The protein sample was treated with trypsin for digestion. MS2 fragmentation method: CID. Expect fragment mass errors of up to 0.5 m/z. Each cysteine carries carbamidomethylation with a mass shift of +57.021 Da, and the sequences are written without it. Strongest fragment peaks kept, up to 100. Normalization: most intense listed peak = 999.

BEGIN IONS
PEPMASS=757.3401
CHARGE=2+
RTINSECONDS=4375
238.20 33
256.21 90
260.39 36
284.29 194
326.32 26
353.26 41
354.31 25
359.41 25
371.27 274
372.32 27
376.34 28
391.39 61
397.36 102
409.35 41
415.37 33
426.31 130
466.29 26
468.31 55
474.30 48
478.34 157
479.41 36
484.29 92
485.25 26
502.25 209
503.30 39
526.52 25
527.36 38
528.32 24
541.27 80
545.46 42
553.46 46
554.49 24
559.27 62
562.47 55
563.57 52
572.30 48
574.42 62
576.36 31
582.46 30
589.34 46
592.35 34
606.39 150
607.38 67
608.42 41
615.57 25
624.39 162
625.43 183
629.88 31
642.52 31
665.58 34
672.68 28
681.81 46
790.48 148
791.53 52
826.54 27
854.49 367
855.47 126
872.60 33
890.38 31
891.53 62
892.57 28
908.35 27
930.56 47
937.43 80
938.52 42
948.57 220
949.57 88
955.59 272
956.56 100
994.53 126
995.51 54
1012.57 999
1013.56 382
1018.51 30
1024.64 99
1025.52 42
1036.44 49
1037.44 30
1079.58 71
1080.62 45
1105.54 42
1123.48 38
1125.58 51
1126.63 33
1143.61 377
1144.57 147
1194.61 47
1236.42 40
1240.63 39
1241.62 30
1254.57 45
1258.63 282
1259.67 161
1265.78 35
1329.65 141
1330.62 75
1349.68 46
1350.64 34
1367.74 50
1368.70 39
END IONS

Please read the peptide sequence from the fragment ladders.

With a charge of 2+, the precursor at m/z 757.3401 amounts to 1512.666 Da as a neutral molecule.

From a start of water plus a proton (19.018), the y ions read from the C-terminal end:
y2 260.39: +241.37 = tentatively K/Q + L/I, order unknown
y3 391.39: +131.00 = M
y4 478.34: +86.95 = S
y5 606.39: +128.05 = K/Q
y7 854.49: +248.10 = tentatively F + T, or M(+15.99) + T, order unknown
y8 955.59: +101.10 = T
y9 1012.57: +56.98 = G
y10 1143.61: +131.04 = M
y11 1258.63: +115.02 = D
y12 1329.65: +71.02 = A
Difference between MH+ and the last y ion: 184.02 = tentatively A + L/I, or P + S, order unknown

b series, N-terminal end first, starting from the mass of a proton (1.007):
b(n) 256.21: +255.20 = tentatively R + V, order unknown
b(n) 371.27: +115.06 = D
b(n) 502.25: +130.98 = M
b(n) 559.27: +57.02 = G
b(n) 908.35: +349.08 = tentatively W + Y, order unknown
b(n) 1036.44: +128.09 = K/Q
b(n) 1123.48: +87.04 = S
b(n) 1254.57: +131.09 = M
b(n) 1367.74: +113.17 = L/I
MH+ - H2O - last b ion: 127.92 = K/Q

Sequence with mass gaps: (184.02 Da)ADMGT(248.10 Da)(K/Q)SML(K/Q). I and L are not distinguished.

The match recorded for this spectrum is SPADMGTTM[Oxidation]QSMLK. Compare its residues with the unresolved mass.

- SP: calculated 184.085, observed 184.02
- TM[Oxidation]: calculated 248.083, observed 248.10
The whole peptide comes to 1512.662 Da, against 1512.666 measured.

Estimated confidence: very strong, 99%
Fragment annotation: [(260.39, "y2"), (391.39, "y3"), (478.34, "y4"), (606.39, "y5"), (854.49, "y7"), (955.59, "y8"), (1012.57, "y9"), (1143.61, "y10"), (1258.63, "y11"), (629.88, "y11^2"), (1329.65, "y12"), (256.21, "b3"), (371.27, "b4"), (502.25, "b5"), (559.27, "b6"), (908.35, "b9"), (1036.44, "b10"), (1123.48, "b11"), (1254.57, "b12"), (1367.74, "b13"), (589.34, "y5-17"), (937.43, "y8-18"), (994.53, "y9-18"), (1125.58, "y10-18"), (1240.63, "y11-18"), (238.20, "b3-18"), (353.26, "b4-18"), (484.29, "b5-18"), (541.27, "b6-18"), (890.38, "b9-18"), (1018.51, "b10-18"), (1105.54, "b11-18"), (1349.68, "b13-18"), (474.30, "a5"), (372.32, "b4 isotope"), (479.41, "y4 isotope"), (503.30, "b5 isotope"), (607.38, "y5 isotope"), (855.47, "y7 isotope"), (956.56, "y8 isotope"), (1013.56, "y9 isotope"), (1037.44, "b10 isotope"), (1144.57, "y10 isotope"), (1259.67, "y11 isotope"), (1330.62, "y12 isotope"), (1368.70, "b13 isotope")]